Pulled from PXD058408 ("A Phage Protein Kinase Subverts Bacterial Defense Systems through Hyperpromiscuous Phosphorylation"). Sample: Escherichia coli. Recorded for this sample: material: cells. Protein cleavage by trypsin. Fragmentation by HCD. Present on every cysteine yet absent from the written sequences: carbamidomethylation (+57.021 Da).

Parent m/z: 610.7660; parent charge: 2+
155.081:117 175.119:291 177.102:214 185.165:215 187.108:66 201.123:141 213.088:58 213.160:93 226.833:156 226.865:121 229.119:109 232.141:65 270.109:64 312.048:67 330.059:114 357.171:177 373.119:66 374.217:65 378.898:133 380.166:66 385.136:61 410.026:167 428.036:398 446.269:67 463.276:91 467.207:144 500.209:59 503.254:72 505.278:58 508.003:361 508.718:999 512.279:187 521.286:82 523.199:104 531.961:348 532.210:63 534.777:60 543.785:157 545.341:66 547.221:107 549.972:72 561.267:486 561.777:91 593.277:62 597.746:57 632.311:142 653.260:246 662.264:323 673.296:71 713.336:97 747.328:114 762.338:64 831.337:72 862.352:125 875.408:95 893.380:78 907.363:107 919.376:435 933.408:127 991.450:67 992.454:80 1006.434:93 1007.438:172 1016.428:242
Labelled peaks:
mz,ion
175.119,y1
177.102,a2
270.109,int PGD
374.217,y3
385.136,int PGDD
500.209,y9-NH3++
503.254,y4
508.718,y9++
747.328,y6
862.352,y7
919.376,y8
1016.428,y9
Ranking:
#1 GFPGDDEEAQR (almost certain)
Modified residues: none
Elemental formula: C50H73N15O21
Theoretical neutral mass: 1219.5105 Da
Mass error: +5.7 ppm
Explained intensity: 29%
Cleavages seen: 7 of 10
Protein: Exodeoxyribonuclease III (xthA, P09030)
Location: 79-89
Organism: Escherichia coli
Measured neutral mass: 1219.517 Da
Order taken from the database: G1-F2, D6-E7, A9-Q10